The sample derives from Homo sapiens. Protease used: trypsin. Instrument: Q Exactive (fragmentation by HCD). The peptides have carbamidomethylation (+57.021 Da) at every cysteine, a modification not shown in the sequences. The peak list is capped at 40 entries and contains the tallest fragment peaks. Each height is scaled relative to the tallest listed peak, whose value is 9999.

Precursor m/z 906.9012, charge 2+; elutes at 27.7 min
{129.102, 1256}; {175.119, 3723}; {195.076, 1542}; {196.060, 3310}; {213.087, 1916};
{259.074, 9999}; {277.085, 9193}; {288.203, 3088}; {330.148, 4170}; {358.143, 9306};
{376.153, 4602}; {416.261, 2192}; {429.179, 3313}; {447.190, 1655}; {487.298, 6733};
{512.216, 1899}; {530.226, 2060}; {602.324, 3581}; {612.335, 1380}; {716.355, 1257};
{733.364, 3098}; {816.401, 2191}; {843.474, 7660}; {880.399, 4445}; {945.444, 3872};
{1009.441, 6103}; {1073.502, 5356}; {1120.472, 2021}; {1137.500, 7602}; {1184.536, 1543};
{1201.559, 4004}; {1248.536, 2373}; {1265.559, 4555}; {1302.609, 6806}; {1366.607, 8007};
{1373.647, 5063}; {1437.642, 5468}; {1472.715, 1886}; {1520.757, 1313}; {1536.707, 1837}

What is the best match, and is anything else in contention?
1. EM[Oxidation]VATQQEM[Oxidation]MDAQLR (95%)

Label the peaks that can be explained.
[(175.12, "y1"), (213.09, "b2-CH4SO"), (259.07, "b2-H2O"), (277.09, "b2"), (288.20, "y2"), (358.14, "b3-H2O"), (376.15, "b3"), (416.26, "y3"), (429.18, "b4-H2O"), (447.19, "b4"), (487.30, "y4"), (530.23, "b5-H2O"), (602.32, "y5"), (733.36, "y6"), (816.40, "y7-CH4SO"), (880.40, "y7"), (945.44, "y8-CH4SO"), (1009.44, "y8"), (1073.50, "y9-CH4SO"), (1120.47, "y9-NH3"), (1137.50, "y9"), (1201.56, "y10-CH4SO"), (1248.54, "y10-NH3"), (1265.56, "y10"), (1302.61, "y11-CH4SO"), (1366.61, "y11"), (1373.65, "y12-CH4SO"), (1437.64, "y12"), (1472.72, "y13-CH4SO"), (1536.71, "y13")]

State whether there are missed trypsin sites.
No.

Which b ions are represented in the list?
b2, b3 and b4.

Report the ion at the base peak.
m/z 259.074 corresponds to b2-H2O, i.e. the first 2 residues (EM), charge 1+ after loss of water.